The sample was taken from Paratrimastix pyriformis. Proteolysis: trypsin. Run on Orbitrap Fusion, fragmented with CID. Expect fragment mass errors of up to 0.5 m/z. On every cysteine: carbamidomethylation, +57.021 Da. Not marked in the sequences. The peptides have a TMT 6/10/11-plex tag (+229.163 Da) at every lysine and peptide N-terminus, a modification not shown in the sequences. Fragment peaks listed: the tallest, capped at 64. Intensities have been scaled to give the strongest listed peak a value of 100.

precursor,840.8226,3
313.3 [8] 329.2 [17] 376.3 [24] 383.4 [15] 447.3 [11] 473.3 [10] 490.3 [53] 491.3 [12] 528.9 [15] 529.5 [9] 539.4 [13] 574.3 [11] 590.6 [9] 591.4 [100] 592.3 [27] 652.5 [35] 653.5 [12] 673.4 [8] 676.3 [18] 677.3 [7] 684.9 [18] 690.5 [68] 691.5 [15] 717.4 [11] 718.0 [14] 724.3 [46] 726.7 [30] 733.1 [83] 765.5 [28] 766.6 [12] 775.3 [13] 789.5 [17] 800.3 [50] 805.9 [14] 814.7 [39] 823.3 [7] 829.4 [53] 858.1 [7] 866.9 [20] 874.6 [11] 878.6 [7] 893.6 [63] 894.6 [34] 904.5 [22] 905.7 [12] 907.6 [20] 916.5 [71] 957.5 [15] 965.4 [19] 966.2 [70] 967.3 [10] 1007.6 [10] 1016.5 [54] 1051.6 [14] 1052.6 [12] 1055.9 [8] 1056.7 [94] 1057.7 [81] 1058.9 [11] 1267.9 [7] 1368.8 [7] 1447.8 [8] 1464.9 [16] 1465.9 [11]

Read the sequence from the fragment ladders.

The precursor at m/z 840.8226, charge 3+, has a neutral mass of 2519.446 Da.

y ions, from the C-terminus, starting at water plus a proton (19.018):
y1 376.3: +357.3 = K(+229.16)
y2 490.3: +114.0 = N
y3 591.4: +101.1 = T
y4 690.5: +99.1 = V
y5 789.5: +99.0 = V
y6 904.5: +115.0 = D
y7 1051.6: +147.1 = F
y? 1464.9: +413.3 = a stretch that the mass alone does not identify
The last y ion falls 1055.6 short of MH+, which corresponds to a stretch that the mass alone does not identify

b ions: N-terminus first, starting mass one proton (1.007):
b1 329.2: +328.2 = V with the terminal +229.16
b3 539.4: +210.2 = perhaps L/I + P (order unknown)
b4 652.5: +113.1 = L/I
b5 765.5: +113.0 = L/I
b6 893.6: +128.1 = Q
b7 1056.7: +163.1 = Y
b9 1267.9: +211.2 = perhaps N + P (order unknown)
b10 1368.8: +100.9 = T

Given the precursor mass, the b ion at 1368.8 and the y ion at 1051.6 break bonds that are 101.1 apart: T

These steps get as far as V[gap 210.2]LLQY[gap 211.2]TTFDVVTNK, leaving the gaps open. L stands for leucine or isoleucine, which have the same mass.

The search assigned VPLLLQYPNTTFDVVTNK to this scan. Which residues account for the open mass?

The gap of 210.2 is PL, calculated 210.137.
The gap of 211.2 is PN, calculated 211.096.
Calculated mass 2519.441 Da; observed 2519.446 Da.

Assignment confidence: firm, 99%
Fragment annotation: 376.3 -> y1 | 490.3 -> y2 | 591.4 -> y3 | 690.5 -> y4 | 789.5 -> y5 | 904.5 -> y6 | 1051.6 -> y7 | 1464.9 -> y11 | 733.1 -> y11++ | 814.7 -> y12++ | 878.6 -> y13++ | 329.2 -> b1 | 539.4 -> b3 | 652.5 -> b4 | 765.5 -> b5 | 383.4 -> b5++ | 893.6 -> b6 | 447.3 -> b6++ | 1056.7 -> b7 | 528.9 -> b7++ | 1267.9 -> b9 | 1368.8 -> b10 | 866.9 -> b13++ | 916.5 -> b14++ | 965.4 -> b15++ | 1016.5 -> b16++ | 473.3 -> y2-NH3 | 574.3 -> y3-NH3 | 673.4 -> y4-NH3 | 1447.8 -> y11-NH3 | 491.3 -> y2 13C | 592.3 -> y3 13C | 653.5 -> b4 13C | 691.5 -> y4 13C | 766.6 -> b5 13C | 894.6 -> b6 13C | 905.7 -> y6 13C | 1465.9 -> y11 13C